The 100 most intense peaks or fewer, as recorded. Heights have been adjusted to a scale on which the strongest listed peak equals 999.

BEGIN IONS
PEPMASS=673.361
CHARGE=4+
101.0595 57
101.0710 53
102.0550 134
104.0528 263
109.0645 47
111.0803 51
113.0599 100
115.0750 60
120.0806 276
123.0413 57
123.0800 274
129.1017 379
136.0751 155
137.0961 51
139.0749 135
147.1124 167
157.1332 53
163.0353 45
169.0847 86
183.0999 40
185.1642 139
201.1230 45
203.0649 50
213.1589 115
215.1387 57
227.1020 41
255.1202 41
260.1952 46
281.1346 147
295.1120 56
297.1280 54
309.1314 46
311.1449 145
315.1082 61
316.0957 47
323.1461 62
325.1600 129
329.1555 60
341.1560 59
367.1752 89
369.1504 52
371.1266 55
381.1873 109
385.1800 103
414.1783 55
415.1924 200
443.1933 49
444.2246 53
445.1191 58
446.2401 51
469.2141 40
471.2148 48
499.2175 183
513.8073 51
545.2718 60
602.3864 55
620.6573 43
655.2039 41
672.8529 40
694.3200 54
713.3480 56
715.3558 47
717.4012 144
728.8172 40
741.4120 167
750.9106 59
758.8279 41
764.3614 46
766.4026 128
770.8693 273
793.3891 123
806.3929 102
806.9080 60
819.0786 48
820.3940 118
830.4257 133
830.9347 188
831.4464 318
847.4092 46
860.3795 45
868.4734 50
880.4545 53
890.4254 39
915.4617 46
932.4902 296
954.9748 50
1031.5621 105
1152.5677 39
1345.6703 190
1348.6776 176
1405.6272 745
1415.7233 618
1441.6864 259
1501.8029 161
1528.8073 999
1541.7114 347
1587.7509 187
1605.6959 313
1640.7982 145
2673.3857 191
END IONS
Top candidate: GMDKILLSSGRDAALMVTNDGATILK (highly likely, 90%)
Modifications: none | Elemental formula: C114H200N32O38S2 | Monoisotopic mass: 2689.4143 Da | Cleavages seen: 10 of 25 | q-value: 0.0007 | From protein: T-complex protein 1 subunit beta (Cct2, P80314) | Protein positions: 47-72 | Taxon: Mus musculus | Precursor neutral mass: 2689.415 Da
Marked peaks: b(15) = 1528.8073, b(14) = 1415.7233, y(1)-H2O = 129.1017, y(8) = 831.4464, y(9) = 932.4902, immonium M = 104.0528, b(16)(2+) iso1 = 830.9347, y(1) = 147.1124, y(7) = 717.4012, b(16)(2+) = 830.4257, y(10) = 1031.5621, b(5) = 545.2718, GRD internal = 329.1555, b(4)-H2O = 414.1783, y(6) = 602.3864, y(2) = 260.1952, y(9)-NH3 = 915.4617, b(18)(3+) = 620.6573

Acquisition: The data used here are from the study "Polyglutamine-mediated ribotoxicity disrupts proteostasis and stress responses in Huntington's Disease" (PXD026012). Organisms in this study: Homo sapiens and Mus musculus. Conditions of this sample: method: HCD, Orbitrap MS/MS peak list (MaxQuant). Protease: trypsin. Note that fragments of known charge are reported as if singly charged.